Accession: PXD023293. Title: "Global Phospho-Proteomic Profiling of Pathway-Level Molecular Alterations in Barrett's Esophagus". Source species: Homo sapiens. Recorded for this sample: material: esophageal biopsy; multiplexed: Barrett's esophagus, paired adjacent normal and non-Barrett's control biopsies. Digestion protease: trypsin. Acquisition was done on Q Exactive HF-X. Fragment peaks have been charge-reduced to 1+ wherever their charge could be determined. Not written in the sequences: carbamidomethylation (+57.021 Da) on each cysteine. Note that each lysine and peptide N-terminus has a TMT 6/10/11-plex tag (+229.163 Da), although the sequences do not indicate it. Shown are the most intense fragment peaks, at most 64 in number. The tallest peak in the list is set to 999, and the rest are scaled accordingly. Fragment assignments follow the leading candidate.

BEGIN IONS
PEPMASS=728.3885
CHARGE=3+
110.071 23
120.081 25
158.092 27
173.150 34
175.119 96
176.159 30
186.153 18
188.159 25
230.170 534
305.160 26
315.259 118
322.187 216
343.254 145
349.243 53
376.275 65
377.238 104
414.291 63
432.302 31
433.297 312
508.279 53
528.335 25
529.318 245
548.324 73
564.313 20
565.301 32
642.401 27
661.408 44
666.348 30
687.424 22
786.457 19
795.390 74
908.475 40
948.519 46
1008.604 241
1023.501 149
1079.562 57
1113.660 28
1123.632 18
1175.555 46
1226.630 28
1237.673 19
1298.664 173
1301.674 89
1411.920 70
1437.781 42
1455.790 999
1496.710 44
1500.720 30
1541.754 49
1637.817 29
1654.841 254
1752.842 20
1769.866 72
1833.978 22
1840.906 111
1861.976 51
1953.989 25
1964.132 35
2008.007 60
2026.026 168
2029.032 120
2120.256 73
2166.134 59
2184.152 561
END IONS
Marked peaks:
120.08	imm. F
158.09	y1-NH3
175.12	y1
230.17	tag ion
305.16	y2-NH3
315.26	a1
322.19	y2
343.25	b1
414.29	b2
529.32	b3
564.31	y4
642.40	b4
687.42	int(SKLE)
786.46	b6
1008.60	y6
1123.63	y7
1175.56	b9
1237.67	y8
1541.75	y11
1637.82	y12-NH3
1654.84	y12
1752.84	y13-NH3
1769.87	y13
1833.98	a13
1840.91	y14
1861.98	b13
First choice: IAN[Deamidated]LGSCNDSKLEFR [high]
Modifications: deamidation on N3; Formula: C88[13C]8H157N23[15N]2O30S; Theoretical neutral mass: 2182.1458 Da; Error: -1.0 ppm; Explained intensity: 39%; Backbone bonds with an ion: 11 of 14; Taxon: Homo sapiens; Measured neutral mass: 2182.144 Da; Order not fixed by the main ion series: G5-S6, S10-K11, L12-E13